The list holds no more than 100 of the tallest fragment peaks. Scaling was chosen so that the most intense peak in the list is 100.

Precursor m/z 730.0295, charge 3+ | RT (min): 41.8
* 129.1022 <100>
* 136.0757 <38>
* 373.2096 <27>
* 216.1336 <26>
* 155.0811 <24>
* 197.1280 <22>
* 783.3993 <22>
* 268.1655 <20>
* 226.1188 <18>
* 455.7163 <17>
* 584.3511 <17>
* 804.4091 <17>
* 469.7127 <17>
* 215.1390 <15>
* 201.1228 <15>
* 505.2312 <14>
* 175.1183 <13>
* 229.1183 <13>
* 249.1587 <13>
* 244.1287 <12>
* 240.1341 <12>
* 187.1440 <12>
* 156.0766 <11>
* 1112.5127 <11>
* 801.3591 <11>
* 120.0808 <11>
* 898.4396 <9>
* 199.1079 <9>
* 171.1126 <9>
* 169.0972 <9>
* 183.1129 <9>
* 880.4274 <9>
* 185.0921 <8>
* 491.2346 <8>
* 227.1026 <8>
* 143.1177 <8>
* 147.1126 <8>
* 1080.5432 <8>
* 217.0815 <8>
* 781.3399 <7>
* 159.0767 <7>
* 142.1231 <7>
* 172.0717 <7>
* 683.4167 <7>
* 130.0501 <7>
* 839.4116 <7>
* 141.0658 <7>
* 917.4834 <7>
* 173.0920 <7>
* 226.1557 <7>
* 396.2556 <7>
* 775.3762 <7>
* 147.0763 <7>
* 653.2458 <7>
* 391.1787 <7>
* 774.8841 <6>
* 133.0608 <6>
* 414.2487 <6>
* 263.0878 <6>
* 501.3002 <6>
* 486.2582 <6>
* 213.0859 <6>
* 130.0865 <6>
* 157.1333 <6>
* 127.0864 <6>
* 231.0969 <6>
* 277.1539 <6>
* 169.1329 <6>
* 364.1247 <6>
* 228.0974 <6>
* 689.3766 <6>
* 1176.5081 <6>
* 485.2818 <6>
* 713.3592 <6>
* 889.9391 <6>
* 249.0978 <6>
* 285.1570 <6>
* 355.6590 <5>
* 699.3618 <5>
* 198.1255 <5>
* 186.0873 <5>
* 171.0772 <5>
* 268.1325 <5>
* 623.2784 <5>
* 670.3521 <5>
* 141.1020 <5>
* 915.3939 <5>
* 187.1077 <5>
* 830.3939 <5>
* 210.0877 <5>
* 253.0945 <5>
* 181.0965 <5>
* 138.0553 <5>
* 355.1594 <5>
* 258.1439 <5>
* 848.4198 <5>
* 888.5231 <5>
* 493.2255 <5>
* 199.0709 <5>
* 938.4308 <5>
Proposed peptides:
1. LDKEAEDHAVYIDTSKPGIS - very strong
Modified residues: none
Molecular formula: C95H150N24O35
Calculated mass: 2187.0695 Da
Mass error: -1.3 ppm
Matched intensity: 19%
Bond coverage: 11 of 19
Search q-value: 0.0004
Precursor neutral mass: 2187.067 Da
Cleavage: one end was not made by the enzyme
Residues whose order the peaks leave open: L1-D2, K3-E4, A5-D7, T14-S15, P17-S20
Peak labels: 373.2096 [y(4)]; 501.3002 [y(5)]; 689.3766 [y(7)]; 804.4091 [y(8)]; 917.4834 [y(9)]; 1080.5432 [y(10)]; 229.1183 [b(2)]; 486.2582 [b(4)]; 801.3591 [b(7)]; 938.4308 [b(8)]; 469.7127 [b(8)++]; 505.2312 [b(9)++]; 258.1439 [y(3)-H2O]; 201.1228 [a(2)]; 136.0757 [Imm-Y]

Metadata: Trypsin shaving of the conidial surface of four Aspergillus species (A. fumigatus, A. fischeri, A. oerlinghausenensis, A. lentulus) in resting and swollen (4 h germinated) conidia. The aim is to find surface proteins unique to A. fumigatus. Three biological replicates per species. Recorded for this sample: material: conidial surface peptides (trypsin shaving); medium: potato dextrose agar. Protease for the digest: trypsin. Instrument = Q Exactive HF.